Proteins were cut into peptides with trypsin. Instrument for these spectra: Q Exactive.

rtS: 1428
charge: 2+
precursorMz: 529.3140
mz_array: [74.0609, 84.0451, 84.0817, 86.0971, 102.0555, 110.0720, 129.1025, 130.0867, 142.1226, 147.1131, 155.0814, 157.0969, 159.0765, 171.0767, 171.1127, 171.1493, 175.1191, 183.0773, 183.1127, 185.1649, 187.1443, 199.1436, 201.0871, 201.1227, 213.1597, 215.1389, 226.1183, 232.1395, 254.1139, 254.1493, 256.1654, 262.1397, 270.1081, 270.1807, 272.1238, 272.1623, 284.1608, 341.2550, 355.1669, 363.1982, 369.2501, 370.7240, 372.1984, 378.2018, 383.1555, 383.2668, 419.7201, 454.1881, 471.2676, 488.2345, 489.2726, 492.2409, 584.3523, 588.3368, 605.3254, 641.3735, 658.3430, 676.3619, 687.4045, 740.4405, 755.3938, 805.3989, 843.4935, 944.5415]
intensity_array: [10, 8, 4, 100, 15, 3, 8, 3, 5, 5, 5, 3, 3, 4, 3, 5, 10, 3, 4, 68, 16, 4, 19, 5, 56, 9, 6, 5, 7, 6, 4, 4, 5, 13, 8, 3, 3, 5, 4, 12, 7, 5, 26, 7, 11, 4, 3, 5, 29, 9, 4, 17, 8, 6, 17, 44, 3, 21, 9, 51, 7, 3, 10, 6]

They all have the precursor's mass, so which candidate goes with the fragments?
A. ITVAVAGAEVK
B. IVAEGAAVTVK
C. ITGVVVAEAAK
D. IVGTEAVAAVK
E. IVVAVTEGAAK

C - ITGVVVAEAAK. Matches (b and y ions) = 4 for A, 3 for B, 8 for C, 5 for D and 4 for E.

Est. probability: 99%
Annotated peaks: [(147.1131, "y1"), (489.2726, "y5"), (588.3368, "y6"), (687.4045, "y7"), (843.4935, "y9"), (944.5415, "y10"), (215.1389, "b2"), (272.1623, "b3"), (129.1025, "y1-H2O"), (130.0867, "y1-NH3"), (201.1227, "y2-NH3"), (254.1493, "b3-H2O"), (187.1443, "a2"), (254.1139, "int(AEA-H2O)"), (256.1654, "int(GVV)"), (270.1807, "int(VVA)"), (272.1238, "int(AEA)"), (369.2501, "int(VVVA)"), (74.0609, "immonium T"), (84.0451, "immonium E-H2O"), (84.0817, "immonium K-NH3"), (86.0971, "immonium L/I"), (102.0555, "immonium E")]